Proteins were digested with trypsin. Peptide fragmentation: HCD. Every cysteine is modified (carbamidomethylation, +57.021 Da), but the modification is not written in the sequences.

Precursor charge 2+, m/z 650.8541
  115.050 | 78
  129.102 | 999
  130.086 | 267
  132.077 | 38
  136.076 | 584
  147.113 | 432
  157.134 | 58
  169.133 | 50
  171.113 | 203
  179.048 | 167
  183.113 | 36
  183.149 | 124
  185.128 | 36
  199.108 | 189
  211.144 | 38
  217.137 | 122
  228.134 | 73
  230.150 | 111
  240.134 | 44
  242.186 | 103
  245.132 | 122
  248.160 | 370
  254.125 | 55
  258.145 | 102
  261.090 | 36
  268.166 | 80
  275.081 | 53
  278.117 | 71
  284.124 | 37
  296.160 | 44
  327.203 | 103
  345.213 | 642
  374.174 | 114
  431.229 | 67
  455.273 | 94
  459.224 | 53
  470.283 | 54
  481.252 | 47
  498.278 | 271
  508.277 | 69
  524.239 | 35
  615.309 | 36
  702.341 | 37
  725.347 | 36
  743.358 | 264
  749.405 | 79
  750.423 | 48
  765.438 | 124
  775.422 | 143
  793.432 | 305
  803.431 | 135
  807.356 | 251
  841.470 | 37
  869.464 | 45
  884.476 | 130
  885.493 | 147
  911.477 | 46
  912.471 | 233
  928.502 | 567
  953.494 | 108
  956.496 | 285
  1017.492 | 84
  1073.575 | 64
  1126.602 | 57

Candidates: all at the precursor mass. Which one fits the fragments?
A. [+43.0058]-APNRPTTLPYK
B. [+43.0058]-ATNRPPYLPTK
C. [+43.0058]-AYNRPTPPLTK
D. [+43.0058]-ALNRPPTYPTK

[+43.0058]-ALNRPPTYPTK, candidate D.

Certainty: 0.99
Peak assignments:
  115.050 b1+
  129.102 y1-H2O+
  130.086 y1-NH3+
  136.076 immonium Y
  147.113 y1+
  171.113 internal PT-CO
  199.108 internal PT
  228.134 b2+
  230.150 y2-H2O+
  248.160 y2+
  296.160 y5-H2O++
  327.203 y3-H2O+
  345.213 y3+
  459.224 internal PPTY
  470.283 a4+
  481.252 b4-NH3+
  498.278 b4+
  508.277 y4+
  765.438 a7+
  775.422 b7-H2O+
  793.432 b7+
  803.431 y7+
  928.502 a8+
  956.496 b8+
  1073.575 y9+